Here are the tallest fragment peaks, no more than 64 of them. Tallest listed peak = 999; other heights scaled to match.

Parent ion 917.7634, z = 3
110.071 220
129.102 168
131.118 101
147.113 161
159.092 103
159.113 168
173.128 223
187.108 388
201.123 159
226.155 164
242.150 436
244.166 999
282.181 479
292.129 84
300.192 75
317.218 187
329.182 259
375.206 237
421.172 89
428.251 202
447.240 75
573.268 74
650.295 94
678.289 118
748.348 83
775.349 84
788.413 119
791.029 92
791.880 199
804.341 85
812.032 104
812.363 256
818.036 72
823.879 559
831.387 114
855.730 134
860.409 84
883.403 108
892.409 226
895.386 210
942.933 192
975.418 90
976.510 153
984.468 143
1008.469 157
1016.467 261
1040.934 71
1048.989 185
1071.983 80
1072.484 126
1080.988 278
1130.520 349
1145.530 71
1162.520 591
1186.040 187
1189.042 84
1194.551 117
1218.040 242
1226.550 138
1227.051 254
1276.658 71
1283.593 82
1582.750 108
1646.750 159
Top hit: VSIQYEFTHPFEQHLM(+15.99)NMQMPK - fair, 80%; else VSIQYEFTHPFEQHLMNM(+15.99)QMPK - speculative, 20%
Positional isomers that this scan does not fully resolve.
Peak identities (first sequence):
147.113,y1 +K
244.166,y2 +P
375.206,y3 +M
748.348,y6 +NMQ
895.386,y7 +M(+15.99)
1008.469,y8 +L
1145.530,y9 +H
573.268,y9^2+
775.349,y12^2+ +FEQ
1646.750,y13 +P
823.879,y13^2+
892.409,y14^2+ +H
942.933,y15^2+ +T
1016.467,y16^2+ +F
1080.988,y17^2+ +E
1162.520,y18^2+ +Y
1226.550,y19^2+ +Q
818.036,y19^3+
855.730,y20^3+ +I
187.108,b2 +VS
300.192,b3 +I
428.251,b4 +Q
1189.042,b19^2+
129.102,y1-H2O
226.155,y2-H2O
831.387,y7-CH4SO
1582.750,y13-CH4SO
791.880,y13-CH4SO^2+
860.409,y14-CH4SO^2+
883.403,y14-H2O^2+
984.468,y16-CH4SO^2+
1048.989,y17-CH4SO^2+
1071.983,y17-H2O^2+
1072.484,y17-NH3^2+
1130.520,y18-CH4SO^2+
1194.551,y19-CH4SO^2+
1218.040,y19-NH3^2+
282.181,b3-H2O
159.113,a2
173.128,internal SI-CO
201.123,internal SI
242.150,internal IQ
292.129,internal QY
329.182,internal SIQ
421.172,internal QYE
110.071,H immonium
1227.051,y19^2+ isotope

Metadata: Species in the dataset: Sulfurospirillum multivorans and Sulfurospirillum cavolei NBRC 109482. Recorded for this sample: material: cells; extract: crude extract, short SDS gel cleanup. Protein digestion was performed with trypsin. MS2 spectra: HCD, acquired on Orbitrap Fusion.